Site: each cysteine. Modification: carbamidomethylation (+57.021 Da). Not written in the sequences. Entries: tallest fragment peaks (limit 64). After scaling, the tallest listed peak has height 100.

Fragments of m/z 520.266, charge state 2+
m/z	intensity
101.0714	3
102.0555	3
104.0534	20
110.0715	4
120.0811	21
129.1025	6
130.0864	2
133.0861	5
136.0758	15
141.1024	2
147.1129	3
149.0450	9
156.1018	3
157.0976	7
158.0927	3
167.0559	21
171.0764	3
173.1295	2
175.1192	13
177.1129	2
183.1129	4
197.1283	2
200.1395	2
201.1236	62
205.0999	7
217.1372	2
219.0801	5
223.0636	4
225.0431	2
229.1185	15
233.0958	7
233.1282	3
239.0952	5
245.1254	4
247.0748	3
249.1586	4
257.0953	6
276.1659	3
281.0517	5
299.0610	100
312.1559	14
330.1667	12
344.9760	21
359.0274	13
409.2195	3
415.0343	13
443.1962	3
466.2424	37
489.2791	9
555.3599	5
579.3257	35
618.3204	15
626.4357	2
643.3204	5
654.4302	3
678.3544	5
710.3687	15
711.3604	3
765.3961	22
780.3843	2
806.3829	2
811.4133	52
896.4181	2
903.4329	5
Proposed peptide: DITMIGFSR
P(correct): 0.99
PTMs: none
Chemical formula: C45H74N12O14S
Intensity explained: 47%
Cleavages seen: 6 of 8
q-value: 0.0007
Source protein: Pyruvate dehydrogenase E1 component subunit beta (Tb03.30P12.440, Q57ZD2)
Observed mass: 1038.517 Da
Order not fixed by the main ion series: D1-I2, F7-S8
Fragment matches: 201.12 is a2; 811.41 is y7; 466.24 is y4; 579.33 is y5; 120.08 is immonium F; 104.05 is immonium M; 710.37 is y6; 229.12 is b2; 312.16 is b3-H2O; 175.12 is y1; 330.17 is b3; 233.10 is int. TM; 205.10 is int. TM-CO; 245.13 is y2-NH3; 409.22 is y3; 443.20 is b4-H2O; 158.09 is y1-NH3

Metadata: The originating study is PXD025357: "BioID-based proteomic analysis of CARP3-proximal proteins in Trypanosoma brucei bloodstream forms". Organism of origin: Trypanosoma brucei. Recorded for this sample: material: cells; time: bloodstream form. Proteolysis was carried out with trypsin. The instrument used was Q Exactive. Fragment peaks have been charge-reduced to 1+ wherever their charge could be determined.